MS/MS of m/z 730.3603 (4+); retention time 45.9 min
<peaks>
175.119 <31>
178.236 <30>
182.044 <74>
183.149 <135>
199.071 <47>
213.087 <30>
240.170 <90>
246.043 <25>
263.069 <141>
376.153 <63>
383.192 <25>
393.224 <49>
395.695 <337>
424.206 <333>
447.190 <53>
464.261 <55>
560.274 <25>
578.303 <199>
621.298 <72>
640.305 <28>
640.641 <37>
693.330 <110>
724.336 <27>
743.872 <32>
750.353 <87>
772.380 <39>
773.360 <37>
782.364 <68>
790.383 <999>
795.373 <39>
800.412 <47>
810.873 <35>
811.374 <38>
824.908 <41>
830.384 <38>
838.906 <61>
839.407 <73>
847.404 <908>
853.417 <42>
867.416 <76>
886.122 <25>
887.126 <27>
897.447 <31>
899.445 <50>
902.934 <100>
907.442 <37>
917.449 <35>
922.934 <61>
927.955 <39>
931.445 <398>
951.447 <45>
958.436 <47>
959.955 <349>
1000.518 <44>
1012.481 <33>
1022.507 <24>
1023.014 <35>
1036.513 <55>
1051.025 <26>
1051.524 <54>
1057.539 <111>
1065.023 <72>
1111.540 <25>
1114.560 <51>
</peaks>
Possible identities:
- DM[+15.9949]LALTHVDVSH[+57.0215]NNLQGPIPDNAAFR (uncertain)
- DM[+15.9949]LALTHVDVSHNNLQGPIPD[+57.0215]NAAFR (outside chance)
These differ only in where the modification sits.
Measured neutral mass: 2917.412 Da
Identified fragments under the best match:
<peaks>
175.119 <31> [y1]
178.236 <30> [?]
182.044 <74> [?]
183.149 <135> [?]
199.071 <47> [b2-CH4SO]
213.087 <30> [int(PD)]
240.170 <90> [?]
246.043 <25> [?]
263.069 <141> [b2]
376.153 <63> [b3]
383.192 <25> [b4-CH4SO]
393.224 <49> [y3]
395.695 <337> [y7^2]
424.206 <333> [?]
447.190 <53> [b4]
464.261 <55> [y4]
560.274 <25> [b5]
578.303 <199> [y5]
621.298 <72> [b16^3]
640.305 <28> [b17^3]
640.641 <37> [b17^3 13C]
693.330 <110> [y6]
724.336 <27> [?]
743.872 <32> [?]
750.353 <87> [?]
772.380 <39> [?]
773.360 <37> [y7-NH3]
782.364 <68> [?]
790.383 <999> [y7]
795.373 <39> [?]
800.412 <47> [?]
810.873 <35> [b14^2]
811.374 <38> [b14^2 13C]
824.908 <41> [?]
830.384 <38> [?]
838.906 <61> [?]
839.407 <73> [?]
847.404 <908> [?]
853.417 <42> [?]
867.416 <76> [b15^2]
886.122 <25> [y24^3]
887.126 <27> [?]
897.447 <31> [b8]
899.445 <50> [?]
902.934 <100> [?]
907.442 <37> [?]
917.449 <35> [?]
922.934 <61> [b16-NH3^2]
927.955 <39> [?]
931.445 <398> [b16^2]
951.447 <45> [b17-NH3^2]
958.436 <47> [?]
959.955 <349> [b17^2]
1000.518 <44> [y9]
1012.481 <33> [b9]
1022.507 <24> [?]
1023.014 <35> [?]
1036.513 <55> [?]
1051.025 <26> [?]
1051.524 <54> [?]
1057.539 <111> [y10]
1065.023 <72> [b19^2]
1111.540 <25> [b10]
1114.560 <51> [?]
</peaks>

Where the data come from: Sample from Arabidopsis thaliana. Conditions of this sample: material: seedlings, MIK2-HA gel band; genotype: 35S::MIK2-HA overexpression; time: 2 weeks; medium: 1/2 MS plates; extract: anti-HA immunoprecipitation, in-gel trypsin digest. Protein digestion was performed with trypsin. Acquisition details: instrument Orbitrap Fusion Lumos, fragmentation HCD.